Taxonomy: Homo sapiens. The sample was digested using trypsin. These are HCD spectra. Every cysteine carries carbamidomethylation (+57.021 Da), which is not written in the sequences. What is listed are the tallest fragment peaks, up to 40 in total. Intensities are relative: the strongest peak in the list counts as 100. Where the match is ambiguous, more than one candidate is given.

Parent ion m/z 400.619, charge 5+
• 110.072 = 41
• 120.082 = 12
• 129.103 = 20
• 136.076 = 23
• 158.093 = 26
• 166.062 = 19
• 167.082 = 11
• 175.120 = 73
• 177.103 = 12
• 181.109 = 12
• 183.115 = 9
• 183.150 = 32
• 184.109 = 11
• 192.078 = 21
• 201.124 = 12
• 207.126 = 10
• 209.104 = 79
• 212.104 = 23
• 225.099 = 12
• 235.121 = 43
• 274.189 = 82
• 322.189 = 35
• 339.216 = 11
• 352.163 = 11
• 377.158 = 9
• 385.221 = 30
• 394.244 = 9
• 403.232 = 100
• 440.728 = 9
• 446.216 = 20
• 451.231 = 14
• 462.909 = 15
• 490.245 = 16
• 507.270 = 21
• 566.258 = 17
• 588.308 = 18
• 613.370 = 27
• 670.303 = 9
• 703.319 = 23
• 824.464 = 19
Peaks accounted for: 175.120: y1, 274.189: y2, 403.232: y3, 613.370: y5, 824.464: y7, 209.104: b2, 322.189: b3, 507.270: b5, 588.308: b11 2+, 462.909: b13 3+, 158.093: y1-NH3, 385.221: y3-H2O, 490.245: b5-NH3, 181.109: a2, 183.115: internal LS-H2O, 184.109: internal PN-CO, 201.124: internal LS, 207.126: internal HP-CO, 212.104: internal PN, 225.099: internal SH, 235.121: internal HP, 446.216: internal PHPN, 110.072: immonium H
Match: AHLQGPLSHPHPNPIEVR
Confidence: probable, 90%
PTMs: none | Elemental formula: C89H139N29O24 | Species: Homo sapiens | Neutral mass: 1998.059 Da | Residues whose order the peaks leave open: A1-H2, Q4-G5, P6-H11, P12-N13, P14-I15